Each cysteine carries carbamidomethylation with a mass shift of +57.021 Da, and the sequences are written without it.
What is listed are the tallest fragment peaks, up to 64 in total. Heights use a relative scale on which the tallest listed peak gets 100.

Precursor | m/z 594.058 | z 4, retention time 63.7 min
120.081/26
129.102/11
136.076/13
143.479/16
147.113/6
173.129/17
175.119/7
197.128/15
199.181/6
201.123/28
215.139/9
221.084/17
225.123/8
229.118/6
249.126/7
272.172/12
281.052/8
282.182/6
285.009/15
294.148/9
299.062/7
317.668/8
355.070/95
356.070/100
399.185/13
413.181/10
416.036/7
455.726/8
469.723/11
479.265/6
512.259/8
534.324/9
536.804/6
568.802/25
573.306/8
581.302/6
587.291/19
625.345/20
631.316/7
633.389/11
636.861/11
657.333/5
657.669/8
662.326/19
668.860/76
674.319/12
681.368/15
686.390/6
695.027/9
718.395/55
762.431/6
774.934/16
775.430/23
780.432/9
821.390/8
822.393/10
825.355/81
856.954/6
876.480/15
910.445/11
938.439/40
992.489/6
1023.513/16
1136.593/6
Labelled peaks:
147.113 → y1 +K
534.324 → y5
633.389 → y6 +V
762.431 → y7 +E
876.480 → y8 +N
1023.513 → y9 +M[+15.9949]
512.259 → y9(2+)
1136.593 → y10 +L
568.802 → y10(2+)
625.345 → y11(2+) +L
668.860 → y12(2+) +S
718.395 → y13(2+) +V
479.265 → y13(3+)
774.934 → y14(2+) +I
662.326 → b6
825.355 → b7 +M[+31.9898]
413.181 → b7(2+)
938.439 → b8 +I
469.723 → b8(2+)
536.804 → y10-CH4SO(2+)
636.861 → y12-CH4SO(2+)
686.390 → y13-CH4SO(2+)
129.102 → a2
910.445 → a8
173.129 → internal-SL-CO
201.123 → internal-SL
229.118 → internal-EV
136.076 → imm. Y
775.430 → y14(2+)+i
Sequence: GVRDYAM[+31.9898]IVSLLM[+15.9949]NEVTSAKK
Estimated probability: 90%
PTMs: dioxidation on M7 and oxidation on M13
Chemical formula: C101H173N27O34S2
Observed mass: 2372.203 Da
Order not shown by the fragments: G1-A6, T17-K20

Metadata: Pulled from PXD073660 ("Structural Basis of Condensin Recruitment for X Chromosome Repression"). The sample analysed here came from Caenorhabditis elegans. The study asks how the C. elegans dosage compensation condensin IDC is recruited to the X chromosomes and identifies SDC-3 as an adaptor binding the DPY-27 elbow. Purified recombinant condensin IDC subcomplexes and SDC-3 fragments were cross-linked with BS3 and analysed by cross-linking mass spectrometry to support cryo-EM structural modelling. Experimental condition: treatment: BS3 cross-linking; dose: 0.5 mM BS3; extract: in-gel trypsin digest of cross-linked bands. The peptides come from proteins digested with trypsin. Measurements were performed with Orbitrap Ascend as the instrument.